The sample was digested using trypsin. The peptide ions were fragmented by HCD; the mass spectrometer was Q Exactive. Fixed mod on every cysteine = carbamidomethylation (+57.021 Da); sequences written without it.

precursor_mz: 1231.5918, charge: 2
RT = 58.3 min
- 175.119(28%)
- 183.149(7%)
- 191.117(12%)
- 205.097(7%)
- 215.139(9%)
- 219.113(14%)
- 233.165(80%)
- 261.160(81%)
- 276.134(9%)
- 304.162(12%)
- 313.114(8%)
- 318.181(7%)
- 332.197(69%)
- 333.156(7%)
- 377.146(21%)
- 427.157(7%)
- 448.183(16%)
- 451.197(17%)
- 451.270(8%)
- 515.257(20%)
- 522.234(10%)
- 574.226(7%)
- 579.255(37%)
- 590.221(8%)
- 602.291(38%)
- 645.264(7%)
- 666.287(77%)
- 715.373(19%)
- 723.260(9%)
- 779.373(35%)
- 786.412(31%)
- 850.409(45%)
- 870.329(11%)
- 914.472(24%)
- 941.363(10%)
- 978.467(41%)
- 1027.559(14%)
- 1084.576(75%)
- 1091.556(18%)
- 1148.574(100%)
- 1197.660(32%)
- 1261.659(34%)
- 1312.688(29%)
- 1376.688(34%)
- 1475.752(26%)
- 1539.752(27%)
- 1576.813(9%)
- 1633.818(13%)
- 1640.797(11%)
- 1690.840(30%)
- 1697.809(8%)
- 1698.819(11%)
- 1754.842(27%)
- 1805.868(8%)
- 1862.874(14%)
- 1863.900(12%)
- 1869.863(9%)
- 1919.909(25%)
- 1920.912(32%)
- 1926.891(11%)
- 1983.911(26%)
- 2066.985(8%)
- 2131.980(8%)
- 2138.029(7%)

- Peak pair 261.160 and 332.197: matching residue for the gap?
  The spacing of 71.037 matches alanine (A), whose residue mass is 71.037.

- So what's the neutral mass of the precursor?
  2461.169 Da [(m/z − 1.00728) × 2].

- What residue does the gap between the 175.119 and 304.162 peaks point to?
  It works out to 129.043, which fits glutamate (E) (residue mass 129.043).

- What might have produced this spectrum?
  FIAFGGDGGTYDIGLQALSGAM(ox)ER (99%)

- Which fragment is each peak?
  175.119 is y1, 191.117 is int. AF-CO, 205.097 is int. FG, 219.113 is int. AF, 233.165 is a2, 261.160 is b2, 276.134 is int. AFG, 304.162 is y2, 332.197 is b3, 333.156 is int. AFGG, 377.146 is int. FGGD, 451.197 is y3, 515.257 is y5-CH4SO, 522.234 is y4, 579.255 is y5, 602.291 is y6-CH4SO, 666.287 is y6, 715.373 is y7-CH4SO, 779.373 is y7, 786.412 is y8-CH4SO, 850.409 is y8, 914.472 is y9-CH4SO, 978.467 is y9, 1027.559 is y10-CH4SO, 1084.576 is y11-CH4SO, 1091.556 is y10, 1148.574 is y11, 1197.660 is y12-CH4SO, 1261.659 is y12, 1312.688 is y13-CH4SO, 1376.688 is y13, 1475.752 is y14-CH4SO, 1539.752 is y14, 1633.818 is y16-CH4SO, 1640.797 is y15, 1690.840 is y17-CH4SO, 1697.809 is y16, 1698.819 is y16 isotope, 1754.842 is y17, 1805.868 is y18-CH4SO, 1869.863 is y18, 1919.909 is y20-CH4SO, 1920.912 is y20-CH4SO isotope, 1926.891 is y19, 1983.911 is y20, 2066.985 is y21-CH4SO, 2138.029 is y22-CH4SO